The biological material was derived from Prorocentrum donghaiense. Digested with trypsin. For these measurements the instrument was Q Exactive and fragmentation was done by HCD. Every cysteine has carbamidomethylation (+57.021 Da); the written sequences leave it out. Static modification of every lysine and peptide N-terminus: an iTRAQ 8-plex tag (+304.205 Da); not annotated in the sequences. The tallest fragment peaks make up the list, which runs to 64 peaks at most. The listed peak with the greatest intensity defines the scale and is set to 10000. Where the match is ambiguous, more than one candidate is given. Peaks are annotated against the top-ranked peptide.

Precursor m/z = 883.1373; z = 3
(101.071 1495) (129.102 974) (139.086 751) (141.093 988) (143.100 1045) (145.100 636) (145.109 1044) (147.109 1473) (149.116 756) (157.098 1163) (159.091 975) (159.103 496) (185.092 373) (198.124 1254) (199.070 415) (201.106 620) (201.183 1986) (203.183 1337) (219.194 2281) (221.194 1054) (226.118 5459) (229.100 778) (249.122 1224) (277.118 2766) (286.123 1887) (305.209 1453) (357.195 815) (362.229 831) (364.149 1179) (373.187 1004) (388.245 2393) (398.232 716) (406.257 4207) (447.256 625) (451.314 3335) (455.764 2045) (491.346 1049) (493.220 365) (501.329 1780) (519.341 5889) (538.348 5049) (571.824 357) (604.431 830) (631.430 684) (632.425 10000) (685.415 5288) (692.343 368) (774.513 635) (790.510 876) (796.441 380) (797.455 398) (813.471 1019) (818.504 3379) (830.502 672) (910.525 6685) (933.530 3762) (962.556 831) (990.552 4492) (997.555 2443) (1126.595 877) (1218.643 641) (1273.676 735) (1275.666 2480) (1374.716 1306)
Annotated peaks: 101.071 Q immonium, 129.102 internal-GV-CO, 157.098 internal-GV, 159.091 W immonium, 185.092 internal-SP, 198.124 internal-PQ-CO, 201.106 internal-PM-CO, 226.118 internal-PQ, 229.100 internal-PM, 249.122 internal-FE-CO, 277.118 internal-FE, 286.123 internal-GPM, 305.209 tag ion, 364.149 internal-FES, 373.187 internal-PQF, 398.232 y4-H2O++, 406.257 b1, 447.256 y5-NH3++, 451.314 y1, 455.764 y5++, 491.346 a2, 501.329 b2-H2O, 519.341 b2, 538.348 y2, 604.431 a3, 632.425 b3, 685.415 y3, 790.510 a4, 796.441 y4-NH3, 813.471 y4, 818.504 b4, 910.525 y5, 933.530 b5, 962.556 a6, 990.552 b6, 997.555 y6, 1126.595 y7, 1218.643 b8, 1273.676 y8, 1275.666 b9
Ranking: {"TIIWN[+0.9840]GPMGVFESPQFSK": 0.99}
Calculated mass: 2646.3977 Da
Share of listed intensity explained: 80%
Backbone bonds with an ion: 16 of 17
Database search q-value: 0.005
Precursor neutral mass: 2646.390 Da